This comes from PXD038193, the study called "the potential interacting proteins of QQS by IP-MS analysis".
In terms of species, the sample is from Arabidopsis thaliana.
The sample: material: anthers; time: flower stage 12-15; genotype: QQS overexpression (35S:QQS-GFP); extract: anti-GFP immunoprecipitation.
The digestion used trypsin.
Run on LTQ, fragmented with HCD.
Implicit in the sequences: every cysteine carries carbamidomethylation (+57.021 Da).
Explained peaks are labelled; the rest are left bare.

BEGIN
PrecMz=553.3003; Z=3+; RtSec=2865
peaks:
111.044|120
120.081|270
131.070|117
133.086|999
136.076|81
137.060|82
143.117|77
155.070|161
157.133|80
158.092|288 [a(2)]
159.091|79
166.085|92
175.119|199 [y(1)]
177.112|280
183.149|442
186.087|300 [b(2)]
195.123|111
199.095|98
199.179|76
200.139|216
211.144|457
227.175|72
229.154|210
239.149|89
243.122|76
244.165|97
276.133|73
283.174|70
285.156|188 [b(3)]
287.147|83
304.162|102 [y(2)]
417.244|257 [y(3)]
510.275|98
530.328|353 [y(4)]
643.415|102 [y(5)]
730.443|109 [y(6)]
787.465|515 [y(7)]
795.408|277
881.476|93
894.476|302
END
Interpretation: NAVGGGTGSGLGSLLLER
How sure: 99%
Monoisotopic mass: 1656.8795 Da
Precursor mass error: -0.3 ppm
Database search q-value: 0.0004
Peptide ends: one end was not made by the enzyme